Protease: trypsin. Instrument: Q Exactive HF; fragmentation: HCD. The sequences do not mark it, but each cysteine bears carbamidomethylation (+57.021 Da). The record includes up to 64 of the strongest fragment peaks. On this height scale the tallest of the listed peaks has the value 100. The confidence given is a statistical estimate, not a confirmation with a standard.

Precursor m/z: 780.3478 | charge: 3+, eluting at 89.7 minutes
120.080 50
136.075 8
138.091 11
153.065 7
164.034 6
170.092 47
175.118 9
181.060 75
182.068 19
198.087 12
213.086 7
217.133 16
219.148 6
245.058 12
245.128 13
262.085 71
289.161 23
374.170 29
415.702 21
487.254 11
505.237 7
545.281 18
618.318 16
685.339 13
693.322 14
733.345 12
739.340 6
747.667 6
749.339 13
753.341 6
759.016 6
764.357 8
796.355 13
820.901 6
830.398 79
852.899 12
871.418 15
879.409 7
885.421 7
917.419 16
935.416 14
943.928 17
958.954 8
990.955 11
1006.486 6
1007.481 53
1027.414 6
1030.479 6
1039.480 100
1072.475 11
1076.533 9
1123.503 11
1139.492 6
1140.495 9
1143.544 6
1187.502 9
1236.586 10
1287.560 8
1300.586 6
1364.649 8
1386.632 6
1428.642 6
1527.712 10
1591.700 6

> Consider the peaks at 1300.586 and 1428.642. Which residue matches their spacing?
The gap is 128.056, which matches glutamine (Q), residue mass 128.059.

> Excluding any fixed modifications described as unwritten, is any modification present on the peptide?
Yes; oxidation on M2 and oxidation on M14.

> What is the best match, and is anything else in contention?
  NM[Oxidation]PFEIYQLDHWGM[Oxidation]PWSR	99%

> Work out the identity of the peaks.
120.080 immonium F | 136.075 immonium Y | 175.118 y1 | 198.087 b2-CH4SO | 245.058 b2-NH3 | 262.085 b2 | 374.170 internal-PFE | 487.254 internal-PFEI | 545.281 y4 | 685.339 y6-CH4SO | 693.322 y16+++ | 749.339 y6 | 759.016 precursor-CH4SO+++ | 764.357 y12-CH4SO++ | 796.355 y12++ | 820.901 y13-CH4SO++ | 852.899 y13++ | 871.418 y7-CH4SO | 885.421 y14-CH4SO++ | 917.419 y14++ | 935.416 y7 | 958.954 y15-CH4SO++ | 990.955 y15++ | 1007.481 y16-CH4SO++ | 1030.479 y16-H2O++ | 1039.480 y16++ | 1072.475 y8 | 1123.503 y9-CH4SO | 1187.502 y9 | 1236.586 y10-CH4SO | 1300.586 y10 | 1364.649 y11-CH4SO | 1428.642 y11 | 1527.712 y12-CH4SO | 1591.700 y12